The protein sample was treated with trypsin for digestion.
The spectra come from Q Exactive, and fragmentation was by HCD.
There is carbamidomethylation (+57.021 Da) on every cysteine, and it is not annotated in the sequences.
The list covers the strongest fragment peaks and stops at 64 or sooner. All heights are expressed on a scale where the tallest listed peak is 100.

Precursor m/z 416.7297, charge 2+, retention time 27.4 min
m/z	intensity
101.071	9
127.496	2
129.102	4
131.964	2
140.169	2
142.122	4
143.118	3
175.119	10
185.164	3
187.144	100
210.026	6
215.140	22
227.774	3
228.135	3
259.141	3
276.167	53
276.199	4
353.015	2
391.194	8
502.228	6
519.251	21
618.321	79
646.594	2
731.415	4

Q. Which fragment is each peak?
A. {"175.119": "y1 +R", "391.194": "y3 +ES", "519.251": "y4 +Q", "618.321": "y5 +V", "215.140": "b2 +TL", "502.228": "y4-NH3", "187.144": "a2", "228.135": "internal-VQ", "101.071": "imm Q"}

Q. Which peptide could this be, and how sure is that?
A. TLVQESR
Match probability: 0.95
Lower-ranked matches: none

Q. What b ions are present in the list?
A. b2.

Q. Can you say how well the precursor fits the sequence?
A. Error in ppm: -0.2 (calculated m/z 416.7298).

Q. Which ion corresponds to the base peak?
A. The ion a2 accounts for m/z 187.144: the first 2 residues (TL), charge 1+, minus CO.